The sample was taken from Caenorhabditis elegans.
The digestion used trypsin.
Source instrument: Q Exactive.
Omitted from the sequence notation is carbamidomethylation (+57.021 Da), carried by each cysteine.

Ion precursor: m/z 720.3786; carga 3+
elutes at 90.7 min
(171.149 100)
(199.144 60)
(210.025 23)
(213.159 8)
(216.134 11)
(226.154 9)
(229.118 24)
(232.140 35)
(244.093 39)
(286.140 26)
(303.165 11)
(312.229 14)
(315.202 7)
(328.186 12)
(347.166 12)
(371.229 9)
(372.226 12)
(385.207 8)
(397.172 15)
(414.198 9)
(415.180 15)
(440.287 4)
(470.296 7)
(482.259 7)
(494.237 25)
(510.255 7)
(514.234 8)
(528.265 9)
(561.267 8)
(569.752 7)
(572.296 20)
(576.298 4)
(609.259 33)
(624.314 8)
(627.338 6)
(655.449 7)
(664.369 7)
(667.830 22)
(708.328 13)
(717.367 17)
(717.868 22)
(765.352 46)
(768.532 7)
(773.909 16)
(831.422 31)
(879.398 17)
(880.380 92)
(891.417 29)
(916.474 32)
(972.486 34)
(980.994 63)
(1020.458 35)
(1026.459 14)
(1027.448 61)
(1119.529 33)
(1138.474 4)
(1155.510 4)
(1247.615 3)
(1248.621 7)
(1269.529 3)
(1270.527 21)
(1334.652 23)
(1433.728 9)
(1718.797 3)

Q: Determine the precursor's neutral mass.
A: 2158.114 Da, which is the difference m/z − 1.00728 multiplied by 3.

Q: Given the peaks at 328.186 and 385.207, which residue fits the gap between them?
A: The gap equals 57.021 and corresponds to glycine (G), which has a residue mass of 57.021.

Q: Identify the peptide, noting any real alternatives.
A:
1) VVEGLDIVSKVEGNGSSSGTPK, 99%

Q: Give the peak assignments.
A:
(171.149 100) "a2"
(199.144 60) "b2"
(210.025 23) "unassigned"
(213.159 8) "int(IV)"
(216.134 11) "int(SK)"
(226.154 9) "y2-H2O"
(229.118 24) "int(VE)"
(232.140 35) "unassigned"
(244.093 39) "unassigned"
(286.140 26) "int(VEG)"
(303.165 11) "unassigned"
(312.229 14) "unassigned"
(315.202 7) "int(VSK)"
(328.186 12) "b3"
(347.166 12) "unassigned"
(371.229 9) "unassigned"
(372.226 12) "unassigned"
(385.207 8) "b4"
(397.172 15) "unassigned"
(414.198 9) "unassigned"
(415.180 15) "int(EGLD)"
(440.287 4) "unassigned"
(470.296 7) "unassigned"
(482.259 7) "unassigned"
(494.237 25) "unassigned"
(510.255 7) "unassigned"
(514.234 8) "unassigned"
(528.265 9) "unassigned"
(561.267 8) "unassigned"
(569.752 7) "unassigned"
(572.296 20) "unassigned"
(576.298 4) "y6"
(609.259 33) "unassigned"
(624.314 8) "y13(2+)"
(627.338 6) "unassigned"
(655.449 7) "unassigned"
(664.369 7) "unassigned"
(667.830 22) "y14(2+)"
(708.328 13) "unassigned"
(717.367 17) "y15(2+)"
(717.868 22) "y15(2+) 13C"
(765.352 46) "unassigned"
(768.532 7) "unassigned"
(773.909 16) "y16(2+)"
(831.422 31) "y17(2+)"
(879.398 17) "unassigned"
(880.380 92) "unassigned"
(891.417 29) "y10"
(916.474 32) "y19(2+)"
(972.486 34) "y20-NH3(2+)"
(980.994 63) "y20(2+)"
(1020.458 35) "y11"
(1026.459 14) "unassigned"
(1027.448 61) "unassigned"
(1119.529 33) "y12"
(1138.474 4) "unassigned"
(1155.510 4) "unassigned"
(1247.615 3) "y13"
(1248.621 7) "unassigned"
(1269.529 3) "unassigned"
(1270.527 21) "unassigned"
(1334.652 23) "y14"
(1433.728 9) "y15"
(1718.797 3) "unassigned"

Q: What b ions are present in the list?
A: b2, b3 and b4.

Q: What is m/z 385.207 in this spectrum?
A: mz=385.207; ion=b4; description=the first 4 residues (VVEG), charge 1+

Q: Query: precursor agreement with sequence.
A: The calculated m/z is 720.3779, so the error is +1.0 ppm.

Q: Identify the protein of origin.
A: Peptidyl-prolyl cis-trans isomerase 7 (cyn-7, P52015), residues 139 to 160.